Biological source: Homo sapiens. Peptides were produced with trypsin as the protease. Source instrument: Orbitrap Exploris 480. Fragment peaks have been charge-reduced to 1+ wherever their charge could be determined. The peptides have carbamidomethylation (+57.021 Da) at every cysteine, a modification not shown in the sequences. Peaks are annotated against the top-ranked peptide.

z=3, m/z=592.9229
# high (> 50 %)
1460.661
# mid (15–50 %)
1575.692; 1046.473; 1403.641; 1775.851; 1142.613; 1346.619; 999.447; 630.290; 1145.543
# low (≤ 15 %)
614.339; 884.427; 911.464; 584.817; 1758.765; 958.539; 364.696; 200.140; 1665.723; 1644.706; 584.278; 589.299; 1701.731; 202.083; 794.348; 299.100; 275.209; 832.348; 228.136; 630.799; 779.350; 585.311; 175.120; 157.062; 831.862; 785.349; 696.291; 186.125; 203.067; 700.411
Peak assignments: y1 at 175.120 | b3 at 202.083 | int(SN[Deamidated]) at 203.067 | b4-H2O at 299.100 | y5 at 614.339 | y15-H2O(2+) at 779.350 | y16(2+) at 831.862 | y9 at 1046.473 | y10 at 1145.543 | y12 at 1346.619 | y13 at 1403.641 | y14 at 1460.661 | y15 at 1575.692 | y16-H2O at 1644.706 | y17-H2O at 1701.731
Sequences that fit: {"GGSN[Deamidated]GGSNVGMEDGERPR": "95%"}
Calculated mass: 1775.7493 Da
Error: -1.4 ppm
Share of listed intensity explained: 56%
Organism: Homo sapiens